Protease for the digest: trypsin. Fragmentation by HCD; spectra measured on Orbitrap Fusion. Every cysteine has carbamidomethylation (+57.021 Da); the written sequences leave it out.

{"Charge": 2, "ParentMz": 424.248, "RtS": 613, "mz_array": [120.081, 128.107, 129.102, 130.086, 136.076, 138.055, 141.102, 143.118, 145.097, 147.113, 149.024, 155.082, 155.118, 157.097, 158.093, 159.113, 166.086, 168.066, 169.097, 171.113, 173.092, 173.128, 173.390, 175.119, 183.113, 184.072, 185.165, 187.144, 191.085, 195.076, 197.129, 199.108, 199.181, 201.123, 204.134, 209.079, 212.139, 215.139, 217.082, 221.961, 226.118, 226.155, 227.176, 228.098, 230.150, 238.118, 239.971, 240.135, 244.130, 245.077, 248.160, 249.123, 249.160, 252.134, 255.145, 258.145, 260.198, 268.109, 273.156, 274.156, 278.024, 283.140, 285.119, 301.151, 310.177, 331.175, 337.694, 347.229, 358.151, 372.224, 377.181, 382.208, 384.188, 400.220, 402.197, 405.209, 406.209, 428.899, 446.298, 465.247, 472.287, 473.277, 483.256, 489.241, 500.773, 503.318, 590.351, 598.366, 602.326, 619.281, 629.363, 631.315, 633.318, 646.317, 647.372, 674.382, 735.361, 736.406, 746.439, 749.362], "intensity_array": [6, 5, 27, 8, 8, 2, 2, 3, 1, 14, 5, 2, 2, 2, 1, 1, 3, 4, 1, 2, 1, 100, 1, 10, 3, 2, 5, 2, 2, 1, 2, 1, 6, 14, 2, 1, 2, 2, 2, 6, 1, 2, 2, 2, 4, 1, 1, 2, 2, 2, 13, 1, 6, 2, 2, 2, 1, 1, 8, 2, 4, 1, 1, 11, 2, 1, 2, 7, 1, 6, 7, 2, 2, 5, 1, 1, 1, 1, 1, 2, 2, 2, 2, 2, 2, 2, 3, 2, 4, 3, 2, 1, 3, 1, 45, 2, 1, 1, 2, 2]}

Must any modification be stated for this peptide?
No reportable modification.

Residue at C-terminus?
K (lysine).

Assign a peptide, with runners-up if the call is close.
* TVGSGVVTK: confident, 99%

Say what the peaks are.
129.102 (y1-H2O); 130.086 (y1-NH3); 147.113 (y1); 157.097 (internal VG); 173.128 (a2); 183.113 (b2-H2O); 201.123 (b2); 215.139 (y4-NH3^2+); 226.118 (internal VGS-H2O); 230.150 (a3); 240.135 (b3-H2O); 244.130 (internal VGS); 248.160 (y2); 258.145 (b3); 301.151 (internal VGSG); 347.229 (y3); 384.188 (b5-H2O); 402.197 (b5); 446.298 (y4); 483.256 (b6-H2O); 503.318 (y5); 590.351 (y6); 629.363 (y7-H2O); 647.372 (y7); 746.439 (y8)

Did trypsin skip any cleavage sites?
Count: 0.

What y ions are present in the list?
y1, y2, y3, y4, y5, y6, y7 and y8.